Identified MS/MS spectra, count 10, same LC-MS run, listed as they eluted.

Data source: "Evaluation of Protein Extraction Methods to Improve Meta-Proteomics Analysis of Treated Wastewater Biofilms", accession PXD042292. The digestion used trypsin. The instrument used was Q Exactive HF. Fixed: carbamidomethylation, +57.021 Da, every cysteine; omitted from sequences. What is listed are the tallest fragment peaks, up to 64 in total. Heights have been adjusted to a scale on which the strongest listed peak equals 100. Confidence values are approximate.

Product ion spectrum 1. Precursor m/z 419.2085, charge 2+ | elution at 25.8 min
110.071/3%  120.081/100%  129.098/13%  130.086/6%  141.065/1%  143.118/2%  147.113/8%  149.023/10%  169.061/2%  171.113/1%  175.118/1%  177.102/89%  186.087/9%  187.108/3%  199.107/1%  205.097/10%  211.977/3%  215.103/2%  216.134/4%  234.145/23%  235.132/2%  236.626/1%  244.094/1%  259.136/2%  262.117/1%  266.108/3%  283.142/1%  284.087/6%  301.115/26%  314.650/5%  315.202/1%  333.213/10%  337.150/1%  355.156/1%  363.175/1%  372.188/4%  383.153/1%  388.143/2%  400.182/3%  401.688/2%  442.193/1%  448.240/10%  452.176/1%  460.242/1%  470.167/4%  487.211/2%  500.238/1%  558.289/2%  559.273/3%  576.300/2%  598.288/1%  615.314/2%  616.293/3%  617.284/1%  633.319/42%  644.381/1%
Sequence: GFGQDVSK - very high, 99%
Order taken from the database: G1-F2
Ions assigned:
110.071/3%[?]  120.081/100%[immonium F]  129.098/13%[?]  130.086/6%[y1-NH3]  141.065/1%[?]  143.118/2%[?]  147.113/8%[y1]  149.023/10%[?]  169.061/2%[?]  171.113/1%[?]  175.118/1%[?]  177.102/89%[a2]  186.087/9%[GQ internal]  187.108/3%[VS internal]  199.107/1%[?]  205.097/10%[b2]  211.977/3%[?]  215.103/2%[DV internal]  216.134/4%[y2-H2O]  234.145/23%[y2]  235.132/2%[?]  236.626/1%[?]  244.094/1%[QD internal]  259.136/2%[?]  262.117/1%[b3]  266.108/3%[?]  283.142/1%[?]  284.087/6%[?]  301.115/26%[GQD internal]  314.650/5%[?]  315.202/1%[y3-H2O]  333.213/10%[y3]  337.150/1%[?]  355.156/1%[?]  363.175/1%[?]  372.188/4%[?]  383.153/1%[?]  388.143/2%[?]  400.182/3%[GQDV internal]  401.688/2%[?]  442.193/1%[?]  448.240/10%[y4]  452.176/1%[?]  460.242/1%[?]  470.167/4%[?]  487.211/2%[?]  500.238/1%[?]  558.289/2%[y5-H2O]  559.273/3%[y5-NH3]  576.300/2%[y5]  598.288/1%[?]  615.314/2%[y6-H2O]  616.293/3%[y6-NH3]  617.284/1%[?]  633.319/42%[y6]  644.381/1%[?]

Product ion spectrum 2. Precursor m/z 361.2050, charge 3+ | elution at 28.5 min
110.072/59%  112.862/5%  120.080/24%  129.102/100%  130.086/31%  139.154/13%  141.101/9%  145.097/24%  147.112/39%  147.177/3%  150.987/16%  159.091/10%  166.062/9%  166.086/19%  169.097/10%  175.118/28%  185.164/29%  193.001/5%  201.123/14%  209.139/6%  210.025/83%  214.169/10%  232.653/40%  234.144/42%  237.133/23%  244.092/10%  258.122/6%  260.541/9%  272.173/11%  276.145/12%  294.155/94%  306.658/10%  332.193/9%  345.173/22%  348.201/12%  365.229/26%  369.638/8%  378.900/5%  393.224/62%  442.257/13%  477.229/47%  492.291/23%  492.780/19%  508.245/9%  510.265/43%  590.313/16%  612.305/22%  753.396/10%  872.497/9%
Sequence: GVHVVIDQSK - very high, 99%
Order taken from the database: G1-H3, D7-Q8
Ions assigned:
110.072/59%[immonium H]  112.862/5%[?]  120.080/24%[?]  129.102/100%[a2]  130.086/31%[y1-NH3]  139.154/13%[?]  141.101/9%[?]  145.097/24%[?]  147.112/39%[y1]  147.177/3%[?]  150.987/16%[?]  159.091/10%[?]  166.062/9%[?]  166.086/19%[?]  169.097/10%[?]  175.118/28%[?]  185.164/29%[?]  193.001/5%[?]  201.123/14%[?]  209.139/6%[VH-CO internal]  210.025/83%[?]  214.169/10%[?]  232.653/40%[?]  234.144/42%[y2]  237.133/23%[VH internal]  244.092/10%[DQ internal]  258.122/6%[?]  260.541/9%[?]  272.173/11%[?]  276.145/12%[b3-H2O]  294.155/94%[b3]  306.658/10%[?]  332.193/9%[?]  345.173/22%[y3-NH3]  348.201/12%[?]  365.229/26%[a4]  369.638/8%[?]  378.900/5%[?]  393.224/62%[b4]  442.257/13%[?]  477.229/47%[y4]  492.291/23%[b5]  492.780/19%[?]  508.245/9%[?]  510.265/43%[?]  590.313/16%[y5]  612.305/22%[?]  753.396/10%[?]  872.497/9%[?]

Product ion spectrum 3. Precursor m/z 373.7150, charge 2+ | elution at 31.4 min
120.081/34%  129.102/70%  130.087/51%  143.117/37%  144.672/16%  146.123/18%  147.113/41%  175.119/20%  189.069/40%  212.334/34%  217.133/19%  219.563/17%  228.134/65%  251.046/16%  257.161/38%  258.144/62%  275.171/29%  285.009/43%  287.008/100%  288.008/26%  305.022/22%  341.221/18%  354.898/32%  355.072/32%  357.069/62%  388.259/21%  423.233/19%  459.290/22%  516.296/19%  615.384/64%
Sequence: MGVALQK - very high, 99%
Order taken from the database: none
Ions assigned:
120.081/34%[?]  129.102/70%[y1-H2O]  130.087/51%[y1-NH3]  143.117/37%[?]  144.672/16%[?]  146.123/18%[?]  147.113/41%[y1]  175.119/20%[?]  189.069/40%[b2]  212.334/34%[?]  217.133/19%[?]  219.563/17%[?]  228.134/65%[GVA internal]  251.046/16%[?]  257.161/38%[y2-H2O]  258.144/62%[y2-NH3]  275.171/29%[y2]  285.009/43%[?]  287.008/100%[?]  288.008/26%[?]  305.022/22%[?]  341.221/18%[GVAL internal]  354.898/32%[?]  355.072/32%[?]  357.069/62%[?]  388.259/21%[y3]  423.233/19%[?]  459.290/22%[y4]  516.296/19%[?]  615.384/64%[y6]

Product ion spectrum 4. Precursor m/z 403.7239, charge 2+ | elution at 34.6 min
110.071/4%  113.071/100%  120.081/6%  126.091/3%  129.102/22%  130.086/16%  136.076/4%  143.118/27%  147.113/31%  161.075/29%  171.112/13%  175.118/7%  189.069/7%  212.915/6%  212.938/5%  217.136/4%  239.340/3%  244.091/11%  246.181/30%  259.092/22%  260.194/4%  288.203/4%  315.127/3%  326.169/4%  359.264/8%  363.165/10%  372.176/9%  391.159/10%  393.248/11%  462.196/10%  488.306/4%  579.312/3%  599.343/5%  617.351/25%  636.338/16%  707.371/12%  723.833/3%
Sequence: VAGADFVK - very high, 99%
Order taken from the database: A4-D5
Ions assigned:
110.071/4%[?]  113.071/100%[?]  120.081/6%[immonium F]  126.091/3%[?]  129.102/22%[y1-H2O]  130.086/16%[y1-NH3]  136.076/4%[?]  143.118/27%[a2]  147.113/31%[y1]  161.075/29%[?]  171.112/13%[b2]  175.118/7%[?]  189.069/7%[?]  212.915/6%[?]  212.938/5%[?]  217.136/4%[?]  239.340/3%[?]  244.091/11%[GAD internal]  246.181/30%[y2]  259.092/22%[?]  260.194/4%[?]  288.203/4%[?]  315.127/3%[AGAD internal]  326.169/4%[?]  359.264/8%[?]  363.165/10%[?]  372.176/9%[?]  391.159/10%[GADF internal]  393.248/11%[y3]  462.196/10%[?]  488.306/4%[?]  579.312/3%[y5]  599.343/5%[?]  617.351/25%[?]  636.338/16%[y6]  707.371/12%[y7]  723.833/3%[?]

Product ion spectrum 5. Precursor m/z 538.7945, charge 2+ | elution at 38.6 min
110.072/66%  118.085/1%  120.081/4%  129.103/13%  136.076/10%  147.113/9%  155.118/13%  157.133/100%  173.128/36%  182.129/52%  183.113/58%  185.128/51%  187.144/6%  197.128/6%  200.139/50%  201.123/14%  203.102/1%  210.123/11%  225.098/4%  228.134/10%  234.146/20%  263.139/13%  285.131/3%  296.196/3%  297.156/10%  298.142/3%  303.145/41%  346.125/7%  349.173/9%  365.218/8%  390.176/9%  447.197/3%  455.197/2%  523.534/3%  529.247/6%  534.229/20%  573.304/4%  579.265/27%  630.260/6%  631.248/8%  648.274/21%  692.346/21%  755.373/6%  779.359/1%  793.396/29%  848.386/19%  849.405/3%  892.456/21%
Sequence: AIVTLTEDSK - very high, 99%
Order taken from the database: A1-I2, T6-E7
Ions assigned:
110.072/66%[?]  118.085/1%[?]  120.081/4%[?]  129.103/13%[y1-H2O]  136.076/10%[?]  147.113/9%[y1]  155.118/13%[?]  157.133/100%[a2]  173.128/36%[?]  182.129/52%[?]  183.113/58%[?]  185.128/51%[b2]  187.144/6%[?]  197.128/6%[?]  200.139/50%[?]  201.123/14%[?]  203.102/1%[?]  210.123/11%[?]  225.098/4%[?]  228.134/10%[?]  234.146/20%[y2]  263.139/13%[?]  285.131/3%[?]  296.196/3%[?]  297.156/10%[?]  298.142/3%[?]  303.145/41%[?]  346.125/7%[TED internal]  349.173/9%[y3]  365.218/8%[?]  390.176/9%[?]  447.197/3%[?]  455.197/2%[?]  523.534/3%[?]  529.247/6%[?]  534.229/20%[?]  573.304/4%[?]  579.265/27%[y5]  630.260/6%[?]  631.248/8%[?]  648.274/21%[?]  692.346/21%[y6]  755.373/6%[?]  779.359/1%[?]  793.396/29%[y7]  848.386/19%[?]  849.405/3%[?]  892.456/21%[y8]

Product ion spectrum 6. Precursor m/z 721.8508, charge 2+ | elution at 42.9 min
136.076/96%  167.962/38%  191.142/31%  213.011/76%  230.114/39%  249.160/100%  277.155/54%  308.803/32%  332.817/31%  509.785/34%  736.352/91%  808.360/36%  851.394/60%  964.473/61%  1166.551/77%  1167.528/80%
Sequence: YIMAIDQGTTSSR - high, 90%
Order taken from the database: Y1-I2, M3-A4, Q7-R13
Ions assigned:
136.076/96%[immonium Y]  167.962/38%[?]  191.142/31%[?]  213.011/76%[?]  230.114/39%[?]  249.160/100%[a2]  277.155/54%[b2]  308.803/32%[?]  332.817/31%[?]  509.785/34%[?]  736.352/91%[y7]  808.360/36%[?]  851.394/60%[y8]  964.473/61%[y9]  1166.551/77%[y11]  1167.528/80%[?]

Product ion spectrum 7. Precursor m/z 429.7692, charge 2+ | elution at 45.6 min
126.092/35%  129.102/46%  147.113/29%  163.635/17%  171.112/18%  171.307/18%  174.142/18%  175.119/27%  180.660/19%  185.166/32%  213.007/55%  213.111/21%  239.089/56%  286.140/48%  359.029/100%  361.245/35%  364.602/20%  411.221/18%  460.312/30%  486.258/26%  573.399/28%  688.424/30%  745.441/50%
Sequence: LGDLVTIK - very high, 99%
Order taken from the database: T6-I7
Ions assigned:
126.092/35%[?]  129.102/46%[y1-H2O]  147.113/29%[y1]  163.635/17%[?]  171.112/18%[b2]  171.307/18%[?]  174.142/18%[?]  175.119/27%[?]  180.660/19%[?]  185.166/32%[?]  213.007/55%[?]  213.111/21%[?]  239.089/56%[?]  286.140/48%[b3]  359.029/100%[?]  361.245/35%[y3]  364.602/20%[?]  411.221/18%[?]  460.312/30%[y4]  486.258/26%[?]  573.399/28%[y5]  688.424/30%[y6]  745.441/50%[y7]

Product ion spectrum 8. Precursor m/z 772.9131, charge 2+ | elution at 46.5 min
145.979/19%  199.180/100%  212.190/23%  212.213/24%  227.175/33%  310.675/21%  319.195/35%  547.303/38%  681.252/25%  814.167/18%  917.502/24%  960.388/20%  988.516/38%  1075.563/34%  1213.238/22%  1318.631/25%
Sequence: LIDQSAQEIVETAK - high, 90%
Order taken from the database: D3-Q4, Q7-I9, V10-E11, T12-K14
Ions assigned:
145.979/19%[?]  199.180/100%[a2]  212.190/23%[?]  212.213/24%[?]  227.175/33%[b2]  310.675/21%[?]  319.195/35%[y3]  547.303/38%[y5]  681.252/25%[?]  814.167/18%[?]  917.502/24%[y8]  960.388/20%[?]  988.516/38%[y9]  1075.563/34%[y10]  1213.238/22%[?]  1318.631/25%[y12]

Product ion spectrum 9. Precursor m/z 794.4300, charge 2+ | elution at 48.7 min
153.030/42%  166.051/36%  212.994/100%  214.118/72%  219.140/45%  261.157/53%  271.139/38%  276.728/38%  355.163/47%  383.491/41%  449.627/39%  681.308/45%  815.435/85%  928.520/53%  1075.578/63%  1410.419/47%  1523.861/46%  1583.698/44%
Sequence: VNGEIFIGQGQALNK - high, 90%
Order taken from the database: V1-N2, E4-I5, G8-L13, N14-K15
Ions assigned:
153.030/42%[?]  166.051/36%[?]  212.994/100%[?]  214.118/72%[b2]  219.140/45%[?]  261.157/53%[y2]  271.139/38%[b3]  276.728/38%[?]  355.163/47%[?]  383.491/41%[?]  449.627/39%[?]  681.308/45%[?]  815.435/85%[y8]  928.520/53%[y9]  1075.578/63%[y10]  1410.419/47%[?]  1523.861/46%[?]  1583.698/44%[?]

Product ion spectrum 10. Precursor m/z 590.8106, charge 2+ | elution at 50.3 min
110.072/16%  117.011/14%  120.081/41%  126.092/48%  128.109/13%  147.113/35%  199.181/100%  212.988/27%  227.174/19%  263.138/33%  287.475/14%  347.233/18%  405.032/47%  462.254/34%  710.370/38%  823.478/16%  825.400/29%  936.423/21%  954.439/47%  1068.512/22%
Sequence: ILEDTFDSIK - very high, 99%
Order taken from the database: T5-F6, S8-I9
Ions assigned:
110.072/16%[?]  117.011/14%[?]  120.081/41%[immonium F]  126.092/48%[?]  128.109/13%[?]  147.113/35%[y1]  199.181/100%[a2]  212.988/27%[?]  227.174/19%[b2]  263.138/33%[?]  287.475/14%[?]  347.233/18%[y3]  405.032/47%[?]  462.254/34%[y4]  710.370/38%[y6]  823.478/16%[?]  825.400/29%[y7]  936.423/21%[y8-H2O]  954.439/47%[y8]  1068.512/22%[?]